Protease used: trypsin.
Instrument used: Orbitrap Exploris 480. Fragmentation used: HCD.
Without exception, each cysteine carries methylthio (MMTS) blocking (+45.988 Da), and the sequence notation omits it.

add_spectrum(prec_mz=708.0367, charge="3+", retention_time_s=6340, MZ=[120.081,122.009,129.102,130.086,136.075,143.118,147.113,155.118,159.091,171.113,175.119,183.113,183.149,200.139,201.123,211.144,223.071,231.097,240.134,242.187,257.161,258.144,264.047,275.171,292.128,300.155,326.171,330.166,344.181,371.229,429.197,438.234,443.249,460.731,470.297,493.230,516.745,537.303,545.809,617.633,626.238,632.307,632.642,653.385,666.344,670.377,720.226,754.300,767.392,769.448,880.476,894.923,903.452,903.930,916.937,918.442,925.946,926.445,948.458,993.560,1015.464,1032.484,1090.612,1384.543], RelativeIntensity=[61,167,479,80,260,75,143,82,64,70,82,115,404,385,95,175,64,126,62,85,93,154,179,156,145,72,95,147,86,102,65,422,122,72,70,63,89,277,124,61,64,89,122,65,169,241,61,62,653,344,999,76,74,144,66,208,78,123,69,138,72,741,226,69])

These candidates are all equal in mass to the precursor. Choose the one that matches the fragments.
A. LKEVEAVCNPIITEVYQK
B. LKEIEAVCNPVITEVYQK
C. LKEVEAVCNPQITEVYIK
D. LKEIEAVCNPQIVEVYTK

Candidate A.

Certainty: confident
Annotation:
m/z 147.113: y1 +K
m/z 275.171: y2 +Q
m/z 438.234: y3 +Y
m/z 537.303: y4 +V
m/z 666.344: y5 +E
m/z 767.392: y6 +T
m/z 880.476: y7 +I
m/z 993.560: y8 +I
m/z 1090.612: y9 +P
m/z 545.809: y9++
m/z 242.187: b2 +LK
m/z 371.229: b3 +E
m/z 470.297: b4 +V
m/z 670.377: b6 +EA
m/z 769.448: b7 +V
m/z 918.442: b8 +C
m/z 1032.484: b9 +N
m/z 516.745: b9++
m/z 129.102: y1-H2O
m/z 130.086: y1-NH3
m/z 257.161: y2-H2O
m/z 258.144: y2-NH3
m/z 1015.464: b9-NH3
m/z 143.118: AV-CO internal
m/z 171.113: AV internal
m/z 183.149: PI-CO internal
m/z 211.144: PI internal
m/z 231.097: TE internal
m/z 264.047: CN internal
m/z 292.128: YQ internal
m/z 300.155: VEA internal
m/z 326.171: ITE-H2O internal
m/z 330.166: TEV internal
m/z 344.181: ITE internal
m/z 429.197: EVEA internal
m/z 443.249: ITEV internal
m/z 493.230: TEVY internal
m/z 653.385: PIITEV internal
m/z 136.075: imm. Y